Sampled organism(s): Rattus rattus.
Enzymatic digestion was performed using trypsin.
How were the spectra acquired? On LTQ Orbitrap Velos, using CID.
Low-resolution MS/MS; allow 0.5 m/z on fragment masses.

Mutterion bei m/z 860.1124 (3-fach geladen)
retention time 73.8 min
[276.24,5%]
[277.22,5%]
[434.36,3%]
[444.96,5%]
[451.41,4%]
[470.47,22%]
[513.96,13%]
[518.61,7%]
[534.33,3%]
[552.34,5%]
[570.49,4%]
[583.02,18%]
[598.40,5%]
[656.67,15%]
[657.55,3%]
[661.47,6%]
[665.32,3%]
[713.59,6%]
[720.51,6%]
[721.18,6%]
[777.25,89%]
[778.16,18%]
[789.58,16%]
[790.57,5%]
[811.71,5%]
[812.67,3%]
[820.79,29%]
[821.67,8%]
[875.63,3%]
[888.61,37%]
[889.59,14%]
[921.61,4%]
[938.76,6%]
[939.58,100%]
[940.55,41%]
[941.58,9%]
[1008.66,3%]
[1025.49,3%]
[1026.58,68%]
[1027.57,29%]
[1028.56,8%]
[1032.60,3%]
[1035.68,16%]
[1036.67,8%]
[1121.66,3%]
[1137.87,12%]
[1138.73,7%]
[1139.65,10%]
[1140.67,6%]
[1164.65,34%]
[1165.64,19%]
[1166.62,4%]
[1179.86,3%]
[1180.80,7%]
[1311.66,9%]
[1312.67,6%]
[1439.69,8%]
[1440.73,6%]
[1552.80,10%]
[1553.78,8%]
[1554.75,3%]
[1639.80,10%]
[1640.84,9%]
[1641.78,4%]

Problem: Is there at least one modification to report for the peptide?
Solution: Modified: yes (an iTRAQ 8-plex tag on the N-terminus, oxidation on M15 and an iTRAQ 8-plex tag on K16).

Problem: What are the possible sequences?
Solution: [+304.2054]-ENLQVFEFQLSPEDM[+15.9949]K[+304.2054]
Conf.: 99%

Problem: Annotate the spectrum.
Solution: {"451.41": "y1+", "470.47": "y5++", "513.96": "y6++", "570.49": "y7++", "583.02": "b7++", "598.40": "y2+", "656.67": "b8++", "661.47": "b3+", "720.51": "b9++", "777.25": "b10++", "789.58": "b4+", "790.57": "b4+ M+1", "820.79": "b11++", "888.61": "b5+", "889.59": "b5+ M+1", "921.61": "y5-H2O+", "939.58": "y5+", "940.55": "y5+ M+1", "1026.58": "y6+", "1027.57": "y6+ M+1", "1035.68": "b6+", "1036.67": "b6+ M+1", "1121.66": "y7-H2O+", "1139.65": "y7+", "1140.67": "y7+ M+1", "1164.65": "b7+", "1165.64": "b7+ M+1", "1311.66": "b8+", "1312.67": "b8+ M+1", "1439.69": "b9+", "1440.73": "b9+ M+1", "1552.80": "b10+", "1553.78": "b10+ M+1", "1639.80": "b11+", "1640.84": "b11+ M+1"}

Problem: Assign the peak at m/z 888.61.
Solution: The m/z 888.61 peak is b5+, meaning the first 5 residues (ENLQV), charge 1+.

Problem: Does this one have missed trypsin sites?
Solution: No missed cleavages.

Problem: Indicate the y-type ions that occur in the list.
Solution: y1, y2, y5, y6 and y7.